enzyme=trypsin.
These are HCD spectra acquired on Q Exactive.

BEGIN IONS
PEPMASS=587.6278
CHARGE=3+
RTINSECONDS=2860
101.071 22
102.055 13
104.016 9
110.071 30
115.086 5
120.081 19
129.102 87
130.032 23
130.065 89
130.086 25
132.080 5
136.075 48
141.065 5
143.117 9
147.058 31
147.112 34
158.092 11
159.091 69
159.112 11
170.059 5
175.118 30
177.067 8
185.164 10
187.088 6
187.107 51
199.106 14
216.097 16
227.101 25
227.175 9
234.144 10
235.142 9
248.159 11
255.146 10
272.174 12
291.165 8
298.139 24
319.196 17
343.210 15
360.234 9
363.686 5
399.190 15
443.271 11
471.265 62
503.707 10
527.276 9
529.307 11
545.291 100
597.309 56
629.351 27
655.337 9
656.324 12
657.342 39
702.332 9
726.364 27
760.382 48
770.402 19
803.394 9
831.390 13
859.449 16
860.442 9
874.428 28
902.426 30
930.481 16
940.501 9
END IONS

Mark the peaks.
101.071	imm(Q)
102.055	imm(E)
129.102	y1-H2O+
130.086	y1-NH3+
147.112	y1+
159.091	imm(W)
248.159	y2+
298.139	internal PEA
319.196	y3+
343.210	b3+
443.271	a4+
471.265	b4+
527.276	y5-H2O+
545.291	y5+
629.351	a5+
655.337	y6-H2O+
656.324	y6-NH3+
657.342	b5+
760.382	y7+
803.394	a6+
831.390	b6+
859.449	y8+
874.428	a7+
902.426	b7+
930.481	y9+

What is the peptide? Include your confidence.
1. RSVQWC[Propionamide]AVSQPEATK (strong)

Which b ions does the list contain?
b3, b4, b5, b6 and b7.

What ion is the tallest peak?
m/z 545.291 represents y5+, namely the last 5 residues (PEATK), charge 1+.

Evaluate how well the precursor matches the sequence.
-3.4 ppm, based on a calculated m/z of 587.6298.